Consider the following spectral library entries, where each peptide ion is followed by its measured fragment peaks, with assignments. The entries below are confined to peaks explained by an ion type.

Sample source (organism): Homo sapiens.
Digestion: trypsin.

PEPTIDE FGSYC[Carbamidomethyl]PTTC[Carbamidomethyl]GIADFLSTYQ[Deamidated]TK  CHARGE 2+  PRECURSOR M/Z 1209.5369
(120.081; 18) immonium F
(129.103; 9) y1-H2O
(133.044; 19) immonium C(cam)
(136.076; 33) immonium Y
(205.098; 19) b2
(248.161; 21) y2
(274.121; 15) b3-H2O
(292.130; 38) b3
(359.138; 8) int(C[Carbamidomethyl]PT)
(359.192; 18) y3-H2O
(377.204; 11) y3
(427.197; 20) a4
(437.184; 11) b4-H2O
(455.194; 12) b4
(460.187; 12) int(C[Carbamidomethyl]PTT)
(468.155; 9) int(GSYC[Carbamidomethyl])
(517.206; 11) int(PTTC[Carbamidomethyl]G)
(540.272; 23) y4
(597.210; 17) b5-H2O
(641.316; 24) y5
(728.349; 61) y6
(841.433; 25) y7
(988.496; 25) y8
(1103.529; 42) y9
(1174.571; 100) y10
(1287.660; 15) y11
(1344.678; 60) y12
(1706.792; 27) y15
(1786.839; 23) y16-NH3
(1803.851; 35) y16
Match confidence: 99%

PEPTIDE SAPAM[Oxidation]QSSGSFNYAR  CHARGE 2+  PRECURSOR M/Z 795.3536
(131.082; 10) a2
(136.076; 9) immonium Y
(141.102; 18) int(AP-CO)
(158.093; 6) y1-NH3
(159.077; 6) b2
(169.098; 30) int(AP)
(175.119; 34) y1
(238.119; 5) b3-H2O
(246.156; 8) y2
(256.129; 7) b3
(276.100; 7) int(M[Oxidation]Q)
(316.132; 36) int(PAM[Oxidation])
(327.167; 7) b4
(409.222; 6) y3
(444.193; 13) int(PAM[Oxidation]Q)
(523.267; 12) y4
(531.226; 8) int(PAM[Oxidation]QS)
(623.762; 6) y11-NH3 2+
(632.271; 9) y11 2+
(757.360; 12) y6
(814.382; 32) y7
(901.417; 73) y8
(988.446; 100) y9
(1098.508; 7) y10-H2O
(1099.494; 21) y10-NH3
(1116.505; 93) y10
(1199.551; 33) y11-CH4SO
(1263.560; 23) y11
(1270.585; 25) y12-CH4SO
(1334.583; 11) y12
(1367.631; 63) y13-CH4SO
(1414.617; 14) y13-NH3
(1431.630; 97) y13
Match confidence: 99%

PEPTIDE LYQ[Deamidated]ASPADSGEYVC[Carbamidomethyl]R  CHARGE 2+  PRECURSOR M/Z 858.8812
(136.076; 17) immonium Y
(175.120; 2) y1
(185.091; 2) int(SP)
(201.087; 2) int(Q[Deamidated]A)
(249.160; 24) a2
(270.110; 4) int(Q[Deamidated]AS-H2O)
(277.155; 13) b2
(284.125; 3) int(PAD)
(288.121; 2) int(Q[Deamidated]AS)
(293.114; 7) int(YQ[Deamidated])
(335.149; 2) y2
(364.150; 4) int(YQ[Deamidated]A)
(406.200; 8) b3
(434.224; 2) y3
(451.183; 2) int(YQ[Deamidated]AS)
(477.231; 1) b4
(564.266; 1) b5
(597.283; 5) y4
(620.772; 2) y11 2+
(783.348; 5) y6
(870.379; 19) y7
(985.395; 10) y8
(1056.444; 7) y9
(1153.494; 100) y10
(1240.528; 27) y11
(1311.566; 21) y12
(1422.601; 2) y13-H2O
(1440.620; 9) y13
Match confidence: 99%

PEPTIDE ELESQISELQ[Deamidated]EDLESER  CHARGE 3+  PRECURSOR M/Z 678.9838
(173.129; 15) int(IS-CO)
(175.119; 50) y1
(183.113; 13) int(IS-H2O)
(199.072; 16) int(ES-H2O)
(201.124; 19) int(IS)
(215.140; 38) a2
(216.098; 21) int(SQ)
(217.081; 13) int(ES)
(225.124; 15) b2-H2O
(243.135; 37) b2
(354.166; 20) b3-H2O
(391.193; 23) y3
(441.200; 26) b4-H2O
(520.234; 55) y4
(682.342; 22) b6-H2O
(700.350; 23) b6
(748.347; 65) y6
(787.381; 15) b7
(859.378; 17) y7-H2O
(877.386; 100) y7
(988.422; 18) y8-H2O
(1006.428; 63) y8
(1119.506; 25) y9
(1335.591; 20) y11
Match confidence: 99%